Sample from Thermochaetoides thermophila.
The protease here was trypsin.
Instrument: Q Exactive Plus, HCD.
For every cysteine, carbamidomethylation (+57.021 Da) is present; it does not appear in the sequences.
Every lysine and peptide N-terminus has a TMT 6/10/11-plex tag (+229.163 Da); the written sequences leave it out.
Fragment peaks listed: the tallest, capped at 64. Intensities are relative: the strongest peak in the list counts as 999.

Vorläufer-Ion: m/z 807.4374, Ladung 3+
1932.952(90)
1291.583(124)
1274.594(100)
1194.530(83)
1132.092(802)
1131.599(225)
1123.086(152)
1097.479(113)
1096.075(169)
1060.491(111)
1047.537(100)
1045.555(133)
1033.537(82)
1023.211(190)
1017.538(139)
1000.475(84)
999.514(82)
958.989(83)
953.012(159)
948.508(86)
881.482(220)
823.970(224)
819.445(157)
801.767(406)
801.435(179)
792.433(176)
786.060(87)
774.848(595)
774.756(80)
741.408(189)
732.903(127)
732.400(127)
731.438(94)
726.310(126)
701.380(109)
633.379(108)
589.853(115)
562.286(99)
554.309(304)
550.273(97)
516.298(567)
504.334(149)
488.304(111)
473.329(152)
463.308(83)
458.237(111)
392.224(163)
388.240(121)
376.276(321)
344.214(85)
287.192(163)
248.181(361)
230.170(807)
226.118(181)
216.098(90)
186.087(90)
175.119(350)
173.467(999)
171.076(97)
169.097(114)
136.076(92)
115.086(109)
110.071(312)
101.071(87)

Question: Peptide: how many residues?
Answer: Length: 16 residues.

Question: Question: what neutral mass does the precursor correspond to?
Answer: Computed: 2419.290 Da. Method: (m/z − 1.00728) × 3.

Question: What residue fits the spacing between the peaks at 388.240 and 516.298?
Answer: Observed 128.058, residue mass 128.059, matched to glutamine (Q).

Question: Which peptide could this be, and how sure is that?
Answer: TGQGQAQEQSKGEEQK
Reliability: 99%
Could also be: nothing close

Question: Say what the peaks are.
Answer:
101.071 immonium Q
230.170 cleaved tag
376.276 y1
388.240 b2
488.304 a3
504.334 y2
516.298 b3
633.379 y3
701.380 b5
792.433 b11-H2O 2+
801.435 b11 2+
801.767 precursor-NH3 3+
819.445 y5
953.012 y13 2+
958.989 b14 2+
1045.555 y15 2+

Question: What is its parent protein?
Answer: ABC1 atypical kinase-like domain-containing protein (CTHT_0067700, G0SGV4, Chaetomium thermophilum), residues 58 to 73.

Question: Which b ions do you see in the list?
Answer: b2, b3, b5, b11 and b14.

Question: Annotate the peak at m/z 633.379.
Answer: Identity of m/z 633.379: y3 - the last 3 residues (EQK), charge 1+.